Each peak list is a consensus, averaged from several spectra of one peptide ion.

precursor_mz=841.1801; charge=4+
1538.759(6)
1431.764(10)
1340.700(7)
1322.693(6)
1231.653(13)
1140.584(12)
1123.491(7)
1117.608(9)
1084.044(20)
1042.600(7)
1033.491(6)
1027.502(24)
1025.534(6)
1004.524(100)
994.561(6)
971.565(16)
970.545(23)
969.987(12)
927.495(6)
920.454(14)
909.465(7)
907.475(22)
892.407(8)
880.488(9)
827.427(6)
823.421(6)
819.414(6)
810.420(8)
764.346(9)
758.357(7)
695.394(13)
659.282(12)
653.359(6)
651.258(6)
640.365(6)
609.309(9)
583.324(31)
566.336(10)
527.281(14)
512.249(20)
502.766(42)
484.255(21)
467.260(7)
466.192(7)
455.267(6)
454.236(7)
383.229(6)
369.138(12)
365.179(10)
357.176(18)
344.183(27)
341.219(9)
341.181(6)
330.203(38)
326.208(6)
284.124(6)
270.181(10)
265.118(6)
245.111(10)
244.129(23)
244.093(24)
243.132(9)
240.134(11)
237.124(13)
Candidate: TYEEQLQSSGLEPAAINVSLNLPPDLYLMR
Probability correct: 90%
Modified residues: none
Share of listed intensity explained: 36%
Bond coverage: 12 of 29
Organism: Escherichia coli
Residues whose order the peaks leave open: T1-Y2, E3-Q5, S8-G10, L11-V18, S19-L20, L26-R30
Interpreted peaks: 695.394 [y5], 810.420 [y6 +D], 907.475 [y7 +P], 454.236 [y7^2+], 1004.524 [y8 +P], 502.766 [y8^2+], 1117.608 [y9 +L], 1231.653 [y10 +N], 1431.764 [y12 +SL], 265.118 [b2 +TY], 651.258 [b5 +EEQ], 764.346 [b6 +L], 892.407 [b7 +Q], 1123.491 [b10 +SSG], 237.124 [a2], 240.134 [internal PAA], 341.219 [internal LNL], 467.260 [internal PAAIN], 566.336 [internal PAAINV]

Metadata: The sample was obtained from Escherichia coli. Fragment ions were generated by HCD.